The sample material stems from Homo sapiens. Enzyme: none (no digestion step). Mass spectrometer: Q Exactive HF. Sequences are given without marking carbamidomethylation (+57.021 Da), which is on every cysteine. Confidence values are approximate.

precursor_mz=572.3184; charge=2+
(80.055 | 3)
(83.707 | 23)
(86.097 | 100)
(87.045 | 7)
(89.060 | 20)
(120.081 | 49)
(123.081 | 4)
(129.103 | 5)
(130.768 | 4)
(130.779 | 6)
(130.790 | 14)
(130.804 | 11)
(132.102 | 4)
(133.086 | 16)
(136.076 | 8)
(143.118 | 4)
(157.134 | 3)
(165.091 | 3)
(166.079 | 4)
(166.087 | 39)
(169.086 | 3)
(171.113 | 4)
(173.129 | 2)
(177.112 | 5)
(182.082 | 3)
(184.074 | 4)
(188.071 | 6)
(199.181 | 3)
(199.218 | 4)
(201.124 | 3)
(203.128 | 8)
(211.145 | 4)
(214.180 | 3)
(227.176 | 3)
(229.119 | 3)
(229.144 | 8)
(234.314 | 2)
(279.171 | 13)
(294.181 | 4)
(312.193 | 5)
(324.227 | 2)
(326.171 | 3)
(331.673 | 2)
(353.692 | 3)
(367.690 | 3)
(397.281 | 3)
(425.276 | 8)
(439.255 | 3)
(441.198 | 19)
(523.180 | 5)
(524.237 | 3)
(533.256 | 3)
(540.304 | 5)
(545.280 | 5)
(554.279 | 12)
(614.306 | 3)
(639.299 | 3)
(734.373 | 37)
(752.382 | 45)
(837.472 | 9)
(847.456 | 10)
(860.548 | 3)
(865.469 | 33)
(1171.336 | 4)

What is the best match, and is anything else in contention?
IPLDDPTLLF
Match confidence: 0.99

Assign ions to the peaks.
166.087  y_1
279.171  y_2
211.145  b_2
324.227  b_3
439.255  b_4
554.279  b_5
752.382  b_7
865.469  b_8
734.373  b_7-H2O
847.456  b_8-H2O
837.472  a_8
199.181  int(LL-CO)
201.124  int(LD-CO)
227.176  int(LL)
229.119  int(LD)
294.181  int(PTL-H2O)
312.193  int(PTL)
326.171  int(PLD)
425.276  int(PTLL)
441.198  int(PLDD)
639.299  int(PLDDPT)
86.097  imm. L/I
120.081  imm. F

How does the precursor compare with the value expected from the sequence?
The error is -0.1 ppm, given a calculated m/z of 572.3184.